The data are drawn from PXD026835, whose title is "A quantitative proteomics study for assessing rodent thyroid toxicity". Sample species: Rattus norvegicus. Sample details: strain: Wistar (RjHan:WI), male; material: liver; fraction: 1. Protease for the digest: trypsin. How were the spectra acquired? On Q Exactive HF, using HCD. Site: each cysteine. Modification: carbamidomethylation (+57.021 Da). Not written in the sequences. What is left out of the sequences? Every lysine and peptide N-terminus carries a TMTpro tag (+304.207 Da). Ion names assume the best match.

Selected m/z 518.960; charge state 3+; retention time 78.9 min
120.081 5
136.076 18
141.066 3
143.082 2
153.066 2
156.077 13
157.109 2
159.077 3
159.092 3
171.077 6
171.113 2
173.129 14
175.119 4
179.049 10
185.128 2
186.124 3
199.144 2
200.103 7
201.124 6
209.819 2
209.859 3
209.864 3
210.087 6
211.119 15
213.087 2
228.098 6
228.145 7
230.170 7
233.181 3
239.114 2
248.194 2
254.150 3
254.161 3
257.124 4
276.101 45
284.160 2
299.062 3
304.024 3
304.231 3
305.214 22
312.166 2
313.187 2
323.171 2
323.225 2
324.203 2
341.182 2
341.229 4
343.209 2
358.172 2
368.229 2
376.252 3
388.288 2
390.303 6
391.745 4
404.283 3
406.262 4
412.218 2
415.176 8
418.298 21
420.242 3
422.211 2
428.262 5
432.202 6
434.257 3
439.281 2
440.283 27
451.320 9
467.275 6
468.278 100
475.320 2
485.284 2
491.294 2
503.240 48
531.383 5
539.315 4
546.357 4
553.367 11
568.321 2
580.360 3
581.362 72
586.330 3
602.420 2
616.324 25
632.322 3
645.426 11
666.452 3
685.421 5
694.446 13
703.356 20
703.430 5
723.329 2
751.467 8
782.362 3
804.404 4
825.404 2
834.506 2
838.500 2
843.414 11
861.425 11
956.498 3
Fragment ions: 136.076 = imm(Y), 141.066 = int. GT-H2O, 159.077 = int. GT, 171.113 = int. LG, 173.129 = int. SL-CO, 179.049 = y(1), 185.128 = int. LA, 201.124 = int. SL, 228.145 = int. AR, 254.161 = int. RP, 276.101 = y(2), 305.214 = intact tag, 341.229 = int. LAR, 415.176 = y(3)-NH3, 422.211 = y(8)-H2O++, 428.262 = int. SLAR, 432.202 = y(3), 440.283 = a(1), 468.278 = b(1), 503.240 = y(4), 553.367 = a(2), 581.362 = b(2), 616.324 = y(5), 666.452 = a(3), 694.446 = b(3), 703.356 = y(6), 751.467 = b(4), 804.404 = y(7), 834.506 = b(5)-H2O, 843.414 = y(8)-H2O, 861.425 = y(8), 956.498 = y(9)-H2O
Sequence: YLLGTSLARPC
Certainty: 0.99
Modifications: only the fixed ones
Monoisotopic mass: 1553.8560 Da
Matched intensity: 67%
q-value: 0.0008
Taxon: Rattus norvegicus
Measured neutral mass: 1553.858 Da
Cleavage: one end was not made by the enzyme